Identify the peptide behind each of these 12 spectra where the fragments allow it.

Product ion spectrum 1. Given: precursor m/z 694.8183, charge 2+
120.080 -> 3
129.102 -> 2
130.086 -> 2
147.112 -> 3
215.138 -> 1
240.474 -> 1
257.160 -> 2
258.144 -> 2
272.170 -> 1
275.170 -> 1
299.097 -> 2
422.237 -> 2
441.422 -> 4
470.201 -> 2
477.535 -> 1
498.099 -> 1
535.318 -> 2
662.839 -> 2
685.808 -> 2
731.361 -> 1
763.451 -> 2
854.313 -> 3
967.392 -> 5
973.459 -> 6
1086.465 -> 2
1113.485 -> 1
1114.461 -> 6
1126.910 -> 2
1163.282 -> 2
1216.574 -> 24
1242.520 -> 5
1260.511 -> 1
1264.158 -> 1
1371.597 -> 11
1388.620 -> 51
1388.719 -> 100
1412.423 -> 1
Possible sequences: {"GDSGVSAEEIFQK with a sodium ion in place of a proton (+21.982 Da) (unlocalised)": "90%"}
Ions assigned: 120.080 imm. F; 129.102 y_1-H2O; 130.086 y_1-NH3; 147.112 y_1; 257.160 y_2-H2O; 258.144 y_2-NH3; 275.170 y_2; 299.097 b_4-H2O; 422.237 y_3; 535.318 y_4; 685.808 precursor-H2O++; 854.313 b_9; 967.392 b_10; 973.459 y_8; 1086.465 a_11; 1114.461 b_11; 1216.574 y_11; 1242.520 b_12; 1388.620 precursor

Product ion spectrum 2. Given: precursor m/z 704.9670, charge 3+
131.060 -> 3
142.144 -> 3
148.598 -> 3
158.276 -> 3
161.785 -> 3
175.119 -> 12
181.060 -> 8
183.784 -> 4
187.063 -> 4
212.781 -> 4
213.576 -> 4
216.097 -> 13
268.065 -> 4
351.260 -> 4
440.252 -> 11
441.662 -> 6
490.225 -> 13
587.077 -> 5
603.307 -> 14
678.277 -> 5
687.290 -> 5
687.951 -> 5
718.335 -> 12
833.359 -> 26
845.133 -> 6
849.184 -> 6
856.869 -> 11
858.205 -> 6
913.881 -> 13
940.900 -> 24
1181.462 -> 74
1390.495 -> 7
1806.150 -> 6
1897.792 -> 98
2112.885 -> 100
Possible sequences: {"SQADALEEALDVDDLEADR with a calcium ion in place of two protons (+37.947 Da); the site is not settled": "40%"}
Ions assigned: 175.119 y_1; 216.097 b_2; 490.225 y_4; 603.307 y_5; 718.335 y_6; 833.359 y_7; 913.881 y_16++; 1181.462 b_11; 1897.792 y_17; 2112.885 precursor

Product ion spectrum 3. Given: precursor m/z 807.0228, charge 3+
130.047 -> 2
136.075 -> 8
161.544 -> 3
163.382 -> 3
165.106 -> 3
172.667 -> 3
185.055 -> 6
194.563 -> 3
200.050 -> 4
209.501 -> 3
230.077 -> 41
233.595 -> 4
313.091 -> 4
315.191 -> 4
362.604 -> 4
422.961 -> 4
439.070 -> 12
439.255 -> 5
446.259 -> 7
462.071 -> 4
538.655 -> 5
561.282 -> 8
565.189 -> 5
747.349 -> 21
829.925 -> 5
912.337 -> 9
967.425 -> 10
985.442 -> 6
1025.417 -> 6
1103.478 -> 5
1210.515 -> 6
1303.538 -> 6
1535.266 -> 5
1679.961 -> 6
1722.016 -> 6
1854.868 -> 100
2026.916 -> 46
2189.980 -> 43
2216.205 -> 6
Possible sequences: {"DNYGDPEVIIAENGYGEDLGEK and a sodium ion in place of a proton (+21.982 Da), position not fixed by the fragments": "90%"}
Ions assigned: 136.075 imm. Y; 230.077 b_2; 446.259 y_4; 561.282 y_5; 565.189 b_5; 747.349 y_7; 912.337 b_8; 967.425 y_9; 985.442 y_18++; 1025.417 b_9; 1210.515 y_11; 1854.868 y_17; 2026.916 y_19; 2189.980 y_20

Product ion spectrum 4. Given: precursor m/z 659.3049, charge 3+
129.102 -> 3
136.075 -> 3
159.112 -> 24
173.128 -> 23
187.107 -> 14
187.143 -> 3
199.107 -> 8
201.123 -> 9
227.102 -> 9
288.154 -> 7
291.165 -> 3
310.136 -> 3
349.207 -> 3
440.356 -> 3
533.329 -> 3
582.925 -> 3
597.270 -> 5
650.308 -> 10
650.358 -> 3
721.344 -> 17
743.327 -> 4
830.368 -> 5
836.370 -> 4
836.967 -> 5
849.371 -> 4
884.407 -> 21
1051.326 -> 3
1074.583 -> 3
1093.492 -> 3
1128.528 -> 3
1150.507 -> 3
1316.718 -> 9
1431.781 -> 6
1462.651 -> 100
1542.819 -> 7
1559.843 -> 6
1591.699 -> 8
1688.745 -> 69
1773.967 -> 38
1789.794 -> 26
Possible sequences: {"SVTPEPTNPFYASSGQSGK and a sodium ion in place of a proton (+21.982 Da), position not fixed by the fragments": "40%"}
Ions assigned: 129.102 y_1-H2O; 136.075 imm. Y; 159.112 a_2; 173.128 internal-VT-CO; 187.107 b_2; 199.107 internal-TP; 201.123 internal-VT; 288.154 b_3; 291.165 y_3; 597.270 y_17+++; 650.308 y_7; 721.344 y_8; 830.368 b_8-H2O; 836.370 y_16-NH3++; 884.407 y_9; 1128.528 y_11; 1591.699 y_15; 1688.745 y_16; 1789.794 y_17

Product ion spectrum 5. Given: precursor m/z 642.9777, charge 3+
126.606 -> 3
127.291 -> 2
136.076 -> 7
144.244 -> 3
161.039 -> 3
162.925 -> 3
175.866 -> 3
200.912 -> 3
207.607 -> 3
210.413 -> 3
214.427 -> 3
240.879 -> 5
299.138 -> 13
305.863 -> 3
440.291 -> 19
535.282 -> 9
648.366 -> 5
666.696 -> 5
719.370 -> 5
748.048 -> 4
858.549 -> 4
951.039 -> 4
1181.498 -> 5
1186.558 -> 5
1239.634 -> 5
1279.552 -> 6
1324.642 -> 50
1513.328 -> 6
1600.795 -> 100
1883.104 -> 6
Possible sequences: {"YYYLPNASDAVISATTR with a sodium ion in place of a proton (+21.982 Da); the site is not settled": "40%"}
Ions assigned: 136.076 imm. Y; 299.138 a_2; 535.282 y_5; 648.366 y_6; 719.370 y_14++; 1279.552 b_11; 1324.642 y_13; 1600.795 y_15

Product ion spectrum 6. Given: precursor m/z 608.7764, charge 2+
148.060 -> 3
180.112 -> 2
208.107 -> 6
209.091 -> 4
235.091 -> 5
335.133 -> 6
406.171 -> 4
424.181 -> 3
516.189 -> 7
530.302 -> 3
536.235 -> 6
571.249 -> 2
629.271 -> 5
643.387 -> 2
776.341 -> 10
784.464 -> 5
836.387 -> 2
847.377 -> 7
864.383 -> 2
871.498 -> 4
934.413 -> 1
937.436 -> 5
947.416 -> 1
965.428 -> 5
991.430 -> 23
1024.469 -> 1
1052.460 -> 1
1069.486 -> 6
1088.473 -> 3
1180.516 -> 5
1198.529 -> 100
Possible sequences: no reliable match

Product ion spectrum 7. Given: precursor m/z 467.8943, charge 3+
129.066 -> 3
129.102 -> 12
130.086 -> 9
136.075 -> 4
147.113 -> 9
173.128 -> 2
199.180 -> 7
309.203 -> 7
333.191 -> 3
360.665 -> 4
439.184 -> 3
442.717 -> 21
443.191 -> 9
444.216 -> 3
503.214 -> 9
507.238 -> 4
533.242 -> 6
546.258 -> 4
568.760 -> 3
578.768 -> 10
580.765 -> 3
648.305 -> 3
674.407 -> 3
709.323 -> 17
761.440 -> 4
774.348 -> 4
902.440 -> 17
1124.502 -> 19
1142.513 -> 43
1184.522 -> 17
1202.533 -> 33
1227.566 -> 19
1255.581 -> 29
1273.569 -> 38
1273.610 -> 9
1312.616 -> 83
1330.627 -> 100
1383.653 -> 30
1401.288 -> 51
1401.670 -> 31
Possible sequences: {"AGLEEPLEQIHK with a calcium ion in place of two protons (+37.947 Da) (unlocalised)": "40%"}
Ions assigned: 129.066 b_2; 129.102 y_1-H2O; 130.086 y_1-NH3; 147.113 y_1; 442.717 y_7-H2O++; 444.216 y_11+++; 507.238 y_8-H2O++; 580.765 y_9++; 902.440 y_7; 1142.513 y_9-H2O; 1273.610 y_10; 1312.616 y_11-H2O; 1330.627 y_11; 1401.670 precursor

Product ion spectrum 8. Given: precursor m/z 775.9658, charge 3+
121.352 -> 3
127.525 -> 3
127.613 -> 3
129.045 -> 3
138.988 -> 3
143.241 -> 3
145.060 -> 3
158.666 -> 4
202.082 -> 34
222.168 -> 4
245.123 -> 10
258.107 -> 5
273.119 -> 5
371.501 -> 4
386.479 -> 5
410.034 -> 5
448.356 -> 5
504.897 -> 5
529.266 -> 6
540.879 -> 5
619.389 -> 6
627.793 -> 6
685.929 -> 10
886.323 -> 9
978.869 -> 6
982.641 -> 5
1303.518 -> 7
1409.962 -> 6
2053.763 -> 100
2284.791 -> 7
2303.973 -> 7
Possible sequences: {"SGGAPGGAGGESSTEEEDESHDEL + a sodium ion in place of a proton (+21.982 Da) (site open)": "40%"}
Ions assigned: 145.060 b_2; 202.082 b_3; 245.123 a_4; 273.119 b_4; 886.323 y_16++; 978.869 y_19++; 2053.763 y_20

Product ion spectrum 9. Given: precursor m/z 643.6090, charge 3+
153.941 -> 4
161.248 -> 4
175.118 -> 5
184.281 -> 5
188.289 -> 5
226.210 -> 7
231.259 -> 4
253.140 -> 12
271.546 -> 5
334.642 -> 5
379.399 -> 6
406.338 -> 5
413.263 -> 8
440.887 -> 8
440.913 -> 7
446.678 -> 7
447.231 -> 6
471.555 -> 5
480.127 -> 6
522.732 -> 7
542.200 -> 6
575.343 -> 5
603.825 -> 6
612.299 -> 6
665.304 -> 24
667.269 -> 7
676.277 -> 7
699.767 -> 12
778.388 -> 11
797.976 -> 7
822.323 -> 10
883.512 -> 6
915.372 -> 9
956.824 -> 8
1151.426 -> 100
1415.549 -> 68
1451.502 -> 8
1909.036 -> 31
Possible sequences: {"VWLDPNESGDISMANSR and a calcium ion in place of two protons (+37.947 Da), position not fixed by the fragments": "40%"}
Ions assigned: 175.118 y_1; 447.231 y_4; 665.304 y_6; 699.767 y_13-NH3++; 778.388 y_7; 822.323 y_15++; 915.372 y_16++; 1151.426 b_10; 1415.549 y_13

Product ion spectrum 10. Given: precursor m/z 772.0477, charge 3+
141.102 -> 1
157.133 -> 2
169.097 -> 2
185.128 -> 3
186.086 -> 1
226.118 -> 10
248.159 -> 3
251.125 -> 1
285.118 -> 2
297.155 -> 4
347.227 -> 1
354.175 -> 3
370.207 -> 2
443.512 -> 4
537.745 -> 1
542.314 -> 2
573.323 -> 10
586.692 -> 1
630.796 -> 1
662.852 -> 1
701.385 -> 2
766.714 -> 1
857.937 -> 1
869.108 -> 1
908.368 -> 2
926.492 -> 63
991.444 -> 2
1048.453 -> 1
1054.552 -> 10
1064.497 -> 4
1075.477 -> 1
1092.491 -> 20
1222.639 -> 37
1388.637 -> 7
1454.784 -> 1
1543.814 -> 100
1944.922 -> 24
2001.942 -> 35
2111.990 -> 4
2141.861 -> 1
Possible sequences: {"LAQGPGGGETTTPAGAPQQPEVTK plus a sodium ion in place of a proton (+21.982 Da), site not determined": "40%"}
Ions assigned: 141.102 internal-PA-CO; 157.133 a_2; 169.097 internal-PA; 185.128 b_2; 186.086 internal-QG; 226.118 internal-PQ; 248.159 y_2; 297.155 internal-APQ; 347.227 y_3; 354.175 internal-PQQ; 370.207 b_4; 573.323 y_5; 701.385 y_6; 926.492 y_8; 991.444 b_11; 1054.552 y_10; 1064.497 a_12; 1092.491 b_12; 1222.639 y_12; 1388.637 b_16; 1944.922 y_20; 2001.942 y_21; 2111.990 y_22-H2O

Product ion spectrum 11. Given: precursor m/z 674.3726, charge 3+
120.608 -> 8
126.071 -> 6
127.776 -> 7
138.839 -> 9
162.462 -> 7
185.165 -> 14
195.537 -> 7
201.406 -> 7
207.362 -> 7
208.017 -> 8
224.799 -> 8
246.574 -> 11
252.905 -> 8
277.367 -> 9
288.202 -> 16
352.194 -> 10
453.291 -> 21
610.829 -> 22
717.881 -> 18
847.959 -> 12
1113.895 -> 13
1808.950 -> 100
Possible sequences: {"VLNFLVDLLSVAQSPDLR and a sodium ion in place of a proton (+21.982 Da), position not fixed by the fragments": "40%"}
Ions assigned: 185.165 a_2; 288.202 y_2; 610.829 y_11++; 717.881 y_13++; 847.959 y_15++; 1808.950 y_16

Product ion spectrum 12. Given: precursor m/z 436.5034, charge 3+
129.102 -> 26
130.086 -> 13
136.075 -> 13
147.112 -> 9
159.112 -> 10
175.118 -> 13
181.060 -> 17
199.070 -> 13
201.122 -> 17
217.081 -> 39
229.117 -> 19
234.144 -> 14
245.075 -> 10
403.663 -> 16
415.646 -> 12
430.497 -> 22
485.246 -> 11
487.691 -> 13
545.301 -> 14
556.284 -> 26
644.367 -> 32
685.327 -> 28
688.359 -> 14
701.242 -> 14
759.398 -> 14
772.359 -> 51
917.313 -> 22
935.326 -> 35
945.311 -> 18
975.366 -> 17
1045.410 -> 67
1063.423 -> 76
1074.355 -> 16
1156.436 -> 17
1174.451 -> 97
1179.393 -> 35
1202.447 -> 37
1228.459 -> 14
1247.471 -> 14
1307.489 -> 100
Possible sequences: {"DEAGEYLEESK + a calcium ion in place of two protons (+37.947 Da) (site open)": "90%"}
Ions assigned: 129.102 y_1-H2O; 130.086 y_1-NH3; 136.075 imm. Y; 147.112 y_1; 217.081 a_2; 234.144 y_2; 245.075 b_2; 403.663 y_6++; 430.497 precursor-H2O+++; 487.691 y_8-H2O++; 917.313 a_8; 945.311 b_8; 975.366 y_8-NH3; 1045.410 y_9-H2O; 1063.423 y_9; 1074.355 b_9; 1174.451 y_10-H2O; 1307.489 precursor

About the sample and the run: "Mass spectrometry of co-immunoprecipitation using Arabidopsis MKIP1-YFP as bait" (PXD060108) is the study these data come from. Biological source: Arabidopsis thaliana. The digesting enzyme was trypsin. Source instrument: Q Exactive. The peak lists were processed by MaxQuant, which moves fragments of known charge to their 1+ m/z.